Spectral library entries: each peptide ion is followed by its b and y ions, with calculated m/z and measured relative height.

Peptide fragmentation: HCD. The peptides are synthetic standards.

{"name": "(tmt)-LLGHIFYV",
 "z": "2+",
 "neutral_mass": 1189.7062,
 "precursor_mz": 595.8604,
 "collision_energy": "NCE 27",
 "mass": [281.150, 325.713, 382.255, 428.218, 455.789, 513.360, 537.321, 541.302, 650.419, 763.503, 910.571],
 "I": [0.15, 0.40, 0.77, 0.08, 1.00, 0.02, 0.46, 0.01, 0.25, 0.19, 0.07],
 "ann": ["y2", "b4 2+", "b5 2+", "y3", "b6 2+", "b3", "b7 2+", "y4", "b4", "b5", "b6"]}

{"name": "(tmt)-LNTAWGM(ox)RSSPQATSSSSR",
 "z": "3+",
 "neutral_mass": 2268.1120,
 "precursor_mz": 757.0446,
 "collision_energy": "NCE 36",
 "mass": [175.119, 262.151, 343.254, 436.215, 457.297, 460.725, 523.247, 558.345, 588.313, 624.295, 625.808, 629.382, 675.345, 695.332, 787.901, 815.461, 823.420, 872.483, 873.943, 917.459, 920.443, 1007.475, 1019.518, 1094.507],
 "I": [0.79, 0.07, 0.50, 0.07, 0.14, 0.29, 0.21, 0.29, 0.14, 0.29, 0.29, 0.79, 0.14, 0.36, 0.14, 0.43, 0.29, 0.36, 0.07, 0.07, 1.00, 0.57, 0.07, 0.50],
 "ann": ["y1", "y2", "b1", "y4", "b2", "y9 2+", "y5", "b3", "b8 2+", "y6", "y12 2+", "b4", "b10 2+", "y7", "b12 2+", "b5", "b13 2+", "b6", "b14 2+", "b15 2+", "y9", "y10", "b7", "y11"]}

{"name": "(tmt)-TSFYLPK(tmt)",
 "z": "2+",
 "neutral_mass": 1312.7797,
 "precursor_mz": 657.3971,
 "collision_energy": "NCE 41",
 "mass": [331.218, 376.276, 418.250, 473.328, 565.318, 586.413, 728.382, 749.476, 841.466, 896.544, 983.576],
 "I": [0.17, 0.38, 0.22, 1.00, 0.45, 0.12, 0.54, 0.05, 0.19, 0.02, 0.03],
 "ann": ["b1", "y1", "b2", "y2", "b3", "y3", "b4", "y4", "b5", "y5", "y6"]}

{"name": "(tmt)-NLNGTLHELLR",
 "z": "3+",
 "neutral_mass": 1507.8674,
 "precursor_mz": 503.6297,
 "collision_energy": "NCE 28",
 "mass": [175.119, 288.203, 334.198, 344.213, 390.740, 401.287, 441.264, 457.297, 469.775, 490.280, 526.796, 530.330, 554.801, 571.340, 611.343, 628.362, 667.389, 667.885, 729.409, 780.473, 842.493, 881.520, 938.542],
 "I": [0.15, 0.05, 1.00, 0.09, 0.21, 0.23, 0.04, 0.13, 0.07, 0.26, 0.01, 0.63, 0.21, 0.09, 0.10, 0.15, 0.55, 0.04, 0.30, 0.12, 0.24, 0.02, 0.03],
 "ann": ["y1", "y2", "y5 2+", "b1", "y6 2+", "y3", "y7 2+", "b2", "y8 2+", "b7 2+", "y9 2+", "y4", "b8 2+", "b3", "b9 2+", "b4", "y5", "b10 2+", "b5", "y6", "b6", "y7", "y8"]}

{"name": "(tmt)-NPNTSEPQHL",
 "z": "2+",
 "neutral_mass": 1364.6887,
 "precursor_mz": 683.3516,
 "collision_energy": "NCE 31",
 "mass": [269.161, 344.213, 397.219, 441.266, 494.272, 555.309, 617.804, 623.315, 656.357, 710.347, 743.389, 811.394, 872.431, 925.437, 969.484, 1022.490, 1097.542],
 "I": [0.84, 0.28, 0.03, 0.02, 0.44, 0.05, 0.45, 0.02, 0.09, 0.02, 0.12, 0.01, 1.00, 0.01, 0.06, 0.10, 0.65],
 "ann": ["y2", "b1", "y3", "b2", "y4", "b3", "b9 2+", "y5", "b4", "y6", "b5", "y7", "b6", "y8", "b7", "y9", "b8"]}

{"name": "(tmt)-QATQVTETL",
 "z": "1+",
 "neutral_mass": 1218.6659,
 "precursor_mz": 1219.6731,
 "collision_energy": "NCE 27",
 "mass": [358.229, 429.266, 530.314, 658.372, 757.441, 858.488, 987.531, 1088.578],
 "I": [0.23, 0.24, 0.26, 0.55, 1.00, 0.41, 0.72, 0.51],
 "ann": ["b1", "b2", "b3", "b4", "b5", "b6", "b7", "b8"]}

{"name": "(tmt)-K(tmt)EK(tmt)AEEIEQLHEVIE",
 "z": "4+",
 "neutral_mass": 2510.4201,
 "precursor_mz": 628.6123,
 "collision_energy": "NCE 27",
 "mass": [148.060, 261.145, 294.218, 358.581, 358.739, 360.213, 382.260, 425.274, 468.288, 489.255, 505.983, 548.997, 591.684, 626.314, 675.065, 718.079, 751.102, 788.796, 822.992, 887.022, 943.564],
 "I": [0.48, 0.67, 0.05, 0.04, 0.03, 0.09, 0.04, 0.12, 0.21, 0.09, 0.15, 0.28, 1.00, 0.04, 0.55, 0.98, 0.61, 0.14, 0.10, 0.24, 0.31],
 "ann": ["y1", "y2", "b1 2+", "b3 3+", "b2 2+", "y3", "b4 3+", "b5 3+", "b6 3+", "y4", "b7 3+", "b8 3+", "b9 3+", "y5", "b11 3+", "b12 3+", "b13 3+", "b14 3+", "b8 2+", "b9 2+", "b10 2+"]}

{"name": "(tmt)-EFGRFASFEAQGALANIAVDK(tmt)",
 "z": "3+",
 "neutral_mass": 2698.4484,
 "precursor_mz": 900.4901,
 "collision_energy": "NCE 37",
 "mass": [359.213, 360.206, 376.276, 469.258, 491.303, 506.281, 512.774, 563.303, 586.309, 590.371, 650.830, 661.408, 686.348, 719.404, 750.378, 774.492, 778.888, 814.407, 870.949, 888.535, 906.468, 937.509, 959.572, 963.489, 1020.031, 1055.550, 1072.656, 1143.693, 1171.610, 1200.715, 1300.652, 1371.689],
 "I": [0.12, 0.05, 1.00, 0.02, 0.41, 0.04, 0.03, 0.02, 0.04, 0.36, 0.28, 0.67, 0.11, 0.02, 0.27, 0.14, 0.58, 0.59, 0.26, 0.15, 0.16, 0.01, 0.13, 0.21, 0.04, 0.02, 0.04, 0.01, 0.02, 0.02, 0.03, 0.01],
 "ann": ["b1", "b4 2+", "y1", "b6 2+", "y2", "b2", "b7 2+", "b3", "b8 2+", "y3", "b9 2+", "y4", "b10 2+", "b4", "b11 2+", "y5", "b12 2+", "b13 2+", "b14 2+", "y6", "b15 2+", "b6", "y7", "b16 2+", "b17 2+", "b18 2+", "y8", "y9", "b8", "y10", "b9", "b10"]}

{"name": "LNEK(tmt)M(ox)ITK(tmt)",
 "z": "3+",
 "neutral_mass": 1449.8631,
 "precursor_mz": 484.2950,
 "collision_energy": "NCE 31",
 "mass": [228.134, 357.177, 357.721, 369.225, 376.276, 431.239, 477.323, 487.781, 547.854, 590.407, 612.375, 669.397, 714.435, 737.443, 861.470],
 "I": [0.14, 0.05, 0.10, 0.03, 0.36, 0.12, 1.00, 0.01, 0.19, 0.27, 0.18, 0.10, 0.06, 0.09, 0.02],
 "ann": ["b2", "b3", "b4 2+", "y4 2+", "y1", "b5 2+", "y2", "b6 2+", "y5 2+", "y3", "y6 2+", "y7 2+", "b4", "y4", "b5"]}

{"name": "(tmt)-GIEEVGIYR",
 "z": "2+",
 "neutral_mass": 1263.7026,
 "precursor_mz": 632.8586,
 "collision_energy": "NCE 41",
 "mass": [175.119, 287.192, 338.182, 400.276, 451.266, 508.288, 529.318, 607.356, 658.361, 736.399, 757.429, 814.451, 865.441, 927.535, 978.525],
 "I": [0.77, 0.33, 0.13, 0.25, 0.04, 0.12, 0.47, 0.37, 1.00, 0.19, 0.30, 1.00, 0.12, 0.12, 0.05],
 "ann": ["y1", "b1", "y2", "b2", "y3", "y4", "b3", "y5", "b4", "y6", "b5", "b6", "y7", "b7", "y8"]}

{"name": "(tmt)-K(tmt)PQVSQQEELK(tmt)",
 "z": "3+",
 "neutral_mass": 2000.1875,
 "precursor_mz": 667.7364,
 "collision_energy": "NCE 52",
 "mass": [294.218, 342.744, 376.276, 406.773, 456.308, 489.360, 499.824, 563.853, 587.428, 618.402, 627.882, 684.481, 747.445, 812.539, 875.504, 911.608, 998.640, 1090.594],
 "I": [0.45, 0.16, 1.00, 0.84, 0.17, 0.38, 0.11, 0.07, 0.62, 0.15, 0.03, 0.01, 0.09, 0.13, 0.03, 0.02, 0.03, 0.02],
 "ann": ["b1 2+", "b2 2+", "y1", "b3 2+", "b4 2+", "y2", "b5 2+", "b6 2+", "b1", "y3", "b7 2+", "b2", "y4", "b3", "y5", "b4", "b5", "y7"]}

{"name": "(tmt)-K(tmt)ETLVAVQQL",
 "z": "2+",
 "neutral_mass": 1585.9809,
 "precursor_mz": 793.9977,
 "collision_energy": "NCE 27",
 "mass": [132.102, 260.160, 388.219, 487.287, 515.339, 550.858, 558.325, 587.428, 600.392, 657.393, 664.421, 716.471, 728.450, 817.518, 930.602, 1029.671, 1100.708, 1199.776, 1327.835],
 "I": [0.02, 0.22, 0.17, 0.04, 0.26, 0.48, 0.05, 0.03, 0.67, 0.02, 1.00, 0.04, 0.97, 0.03, 0.07, 0.16, 0.17, 0.26, 0.12],
 "ann": ["y1", "y2", "y3", "y4", "b5 2+", "b6 2+", "y5", "b1", "b7 2+", "y6", "b8 2+", "b2", "b9 2+", "b3", "b4", "b5", "b6", "b7", "b8"]}

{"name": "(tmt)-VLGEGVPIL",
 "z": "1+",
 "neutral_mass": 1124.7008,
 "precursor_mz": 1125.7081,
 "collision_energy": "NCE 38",
 "mass": [245.186, 329.239, 342.239, 442.323, 499.344, 628.387, 685.408, 784.477, 881.529, 994.613],
 "I": [0.02, 0.48, 0.06, 0.25, 0.15, 0.40, 1.00, 0.25, 0.01, 0.01],
 "ann": ["y2", "b1", "y3", "b2", "b3", "b4", "b5", "b6", "b7", "b8"]}